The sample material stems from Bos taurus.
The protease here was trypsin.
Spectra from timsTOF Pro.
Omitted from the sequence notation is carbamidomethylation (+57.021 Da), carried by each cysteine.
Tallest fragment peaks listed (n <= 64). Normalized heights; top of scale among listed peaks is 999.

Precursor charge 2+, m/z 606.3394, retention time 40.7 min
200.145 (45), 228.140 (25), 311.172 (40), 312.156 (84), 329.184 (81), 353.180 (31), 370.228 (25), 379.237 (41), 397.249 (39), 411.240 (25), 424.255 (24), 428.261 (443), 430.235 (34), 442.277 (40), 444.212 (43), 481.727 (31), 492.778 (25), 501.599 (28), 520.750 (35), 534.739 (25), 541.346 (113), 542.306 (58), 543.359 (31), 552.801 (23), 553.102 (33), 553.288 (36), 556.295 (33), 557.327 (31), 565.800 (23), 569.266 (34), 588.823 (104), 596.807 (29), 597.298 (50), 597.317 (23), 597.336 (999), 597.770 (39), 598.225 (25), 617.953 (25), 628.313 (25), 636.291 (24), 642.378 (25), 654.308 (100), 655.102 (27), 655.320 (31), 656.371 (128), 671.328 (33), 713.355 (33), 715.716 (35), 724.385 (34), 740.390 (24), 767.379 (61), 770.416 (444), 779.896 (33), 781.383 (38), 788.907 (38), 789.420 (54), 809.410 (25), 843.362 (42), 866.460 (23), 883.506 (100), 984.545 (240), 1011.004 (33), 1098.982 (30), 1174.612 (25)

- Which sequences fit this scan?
  * QVTINDLPVGR	99%

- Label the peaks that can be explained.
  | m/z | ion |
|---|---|
| 311.172 | b3-H2O |
| 312.156 | b3-NH3 |
| 329.184 | b3 |
| 411.240 | y4-NH3 |
| 424.255 | b4-H2O |
| 428.261 | y4 |
| 444.212 | internal TIND |
| 492.778 | y9++ |
| 541.346 | y5 |
| 542.306 | y10++ |
| 597.336 | p-H2O++ |
| 654.308 | b6-NH3 |
| 656.371 | y6 |
| 671.328 | b6 |
| 770.416 | y7 |
| 866.460 | y8-NH3 |
| 883.506 | y8 |
| 984.545 | y9 |

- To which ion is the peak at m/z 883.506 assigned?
  Ion: y8. m/z: 883.506. Corresponds to the last 8 residues (INDLPVGR), charge 1+.

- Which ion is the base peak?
  m/z 597.336, ion p-H2O++, the whole peptide after loss of water.

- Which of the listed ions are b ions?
  b3 and b6.